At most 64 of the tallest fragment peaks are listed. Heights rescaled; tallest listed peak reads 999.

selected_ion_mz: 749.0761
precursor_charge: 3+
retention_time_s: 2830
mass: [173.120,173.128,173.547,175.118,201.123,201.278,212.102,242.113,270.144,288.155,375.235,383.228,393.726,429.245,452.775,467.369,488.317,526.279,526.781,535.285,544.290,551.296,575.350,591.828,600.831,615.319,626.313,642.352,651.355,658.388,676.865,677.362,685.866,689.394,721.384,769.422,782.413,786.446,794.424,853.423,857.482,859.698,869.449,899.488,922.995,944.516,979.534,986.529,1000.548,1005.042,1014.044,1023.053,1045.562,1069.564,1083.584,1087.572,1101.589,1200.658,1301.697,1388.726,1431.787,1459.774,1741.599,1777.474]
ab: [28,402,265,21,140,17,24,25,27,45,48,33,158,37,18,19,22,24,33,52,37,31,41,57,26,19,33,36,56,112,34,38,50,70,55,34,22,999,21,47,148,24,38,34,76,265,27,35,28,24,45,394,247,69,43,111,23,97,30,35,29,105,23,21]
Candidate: SISLTRPGSSTLTSAPNSILSR
Conf.: very high
Modifications: none
Matched intensity: 84%
Source protein: Pleckstrin homology domain-containing family A member 2 (Plekha2, Q9ERS5)
Organism: Mus musculus
Measured neutral mass: 2244.206 Da
Identified fragments: 175.118 y1 | 375.235 y3 | 488.317 y4 | 575.350 y5 | 689.394 y6 | 786.446 y7 | 393.726 y7++ | 857.482 y8 | 429.245 y8++ | 944.516 y9 | 1045.562 y10 | 794.424 y16++ | 922.995 y18++ | 979.534 y19++ | 1023.053 y20++ | 201.123 b2 | 288.155 b3 | 658.388 b6 | 899.488 b9 | 986.529 b10 | 1087.572 b11 | 544.290 b11++ | 1200.658 b12 | 600.831 b12++ | 1301.697 b13 | 651.355 b13++ | 1388.726 b14 | 1459.774 b15 | 769.422 y7-NH3 | 1014.044 y20-H2O++ | 270.144 b3-H2O | 383.228 b4-H2O | 1069.564 b11-H2O | 535.285 b11-H2O++ | 591.828 b12-H2O++ | 642.352 b13-H2O++ | 685.866 b14-H2O++ | 721.384 b15-H2O++ | 173.128 a2 | 1431.787 a15 | 212.102 internal-PN | 242.113 internal-PGS

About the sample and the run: The sample under study is from Mus musculus. Recorded for this sample: material: macrophage protein extract; treatment: LPS stimulation overnight; dose: 500 ng/ml LPS; extract: immunoprecipitation with biotinylated monoclonal antibody. enzyme=trypsin. Note that the data were acquired on Orbitrap Fusion Lumos with HCD fragmentation.